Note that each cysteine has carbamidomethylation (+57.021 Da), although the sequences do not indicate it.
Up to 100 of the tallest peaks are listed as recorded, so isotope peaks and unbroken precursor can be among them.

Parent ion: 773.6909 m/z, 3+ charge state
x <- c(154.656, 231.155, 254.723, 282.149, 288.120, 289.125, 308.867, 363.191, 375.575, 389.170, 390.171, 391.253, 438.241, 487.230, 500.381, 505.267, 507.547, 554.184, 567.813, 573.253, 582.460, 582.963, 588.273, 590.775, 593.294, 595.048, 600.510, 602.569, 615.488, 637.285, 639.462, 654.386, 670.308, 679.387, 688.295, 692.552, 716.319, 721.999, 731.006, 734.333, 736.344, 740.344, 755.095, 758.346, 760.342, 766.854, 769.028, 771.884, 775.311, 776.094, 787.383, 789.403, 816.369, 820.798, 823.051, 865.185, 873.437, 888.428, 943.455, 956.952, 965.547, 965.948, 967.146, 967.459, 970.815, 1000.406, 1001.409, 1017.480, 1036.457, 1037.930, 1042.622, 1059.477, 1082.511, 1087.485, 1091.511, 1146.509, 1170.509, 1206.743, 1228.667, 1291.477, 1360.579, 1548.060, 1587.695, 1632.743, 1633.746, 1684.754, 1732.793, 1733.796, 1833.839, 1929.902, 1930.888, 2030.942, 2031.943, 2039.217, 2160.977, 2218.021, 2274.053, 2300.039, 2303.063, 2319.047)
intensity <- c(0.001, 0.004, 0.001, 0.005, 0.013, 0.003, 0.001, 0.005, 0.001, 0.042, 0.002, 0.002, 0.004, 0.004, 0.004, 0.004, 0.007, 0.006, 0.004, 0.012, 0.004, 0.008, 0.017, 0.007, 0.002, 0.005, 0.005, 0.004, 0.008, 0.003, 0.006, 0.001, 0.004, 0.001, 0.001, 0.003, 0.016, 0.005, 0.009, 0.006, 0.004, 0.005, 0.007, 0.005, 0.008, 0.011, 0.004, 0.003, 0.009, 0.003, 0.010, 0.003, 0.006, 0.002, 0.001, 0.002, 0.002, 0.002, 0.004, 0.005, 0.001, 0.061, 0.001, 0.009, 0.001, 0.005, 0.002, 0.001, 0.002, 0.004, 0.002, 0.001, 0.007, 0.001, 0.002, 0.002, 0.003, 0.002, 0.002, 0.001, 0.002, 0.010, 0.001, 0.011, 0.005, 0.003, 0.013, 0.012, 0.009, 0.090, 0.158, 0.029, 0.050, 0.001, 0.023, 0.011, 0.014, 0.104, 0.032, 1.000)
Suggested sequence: TGETPTTVTASQGTNHACAADTK (0.90)
Modified residues: only the fixed ones
Elemental formula: C92H151N29O39S
Theoretical neutral mass: 2318.0445 Da
Precursor error: +2.8 ppm
Backbone bonds with an ion: 15 of 22
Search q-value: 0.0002
Measured neutral mass: 2318.051 Da
Peaks accounted for:
363.191  y_3
505.267  y_5
573.253  y_11^2
637.285  y_12^2
1360.579  y_13
716.319  y_14^2
766.854  y_15^2
816.369  y_16^2
1732.793  y_17
1833.839  y_18
1930.888  y_19
965.948  y_19^2
2031.943  y_20
2160.977  y_21
2218.021  y_22
288.120  b_3
389.170  b_4
787.383  b_8
888.428  b_9
1036.457  b_21^2
956.952  y_19-18^2
670.308  b_7-18
2319.047  prec
289.125  b_3 M+1
390.171  b_4 M+1
1733.796  y_17 M+1

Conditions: This sample is of Phytophthora nicotianae origin. Sample conditions: material: zoospore cell body membrane fraction; time: zoospore stage; medium: V8 liquid medium, then 2% water agar for 7 days, zoospores released in water; extract: membrane-enriched (Mem-PER), SDS-PAGE gel band in-gel tryptic digest. The enzyme used for digestion was trypsin. Acquired on timsTOF Pro.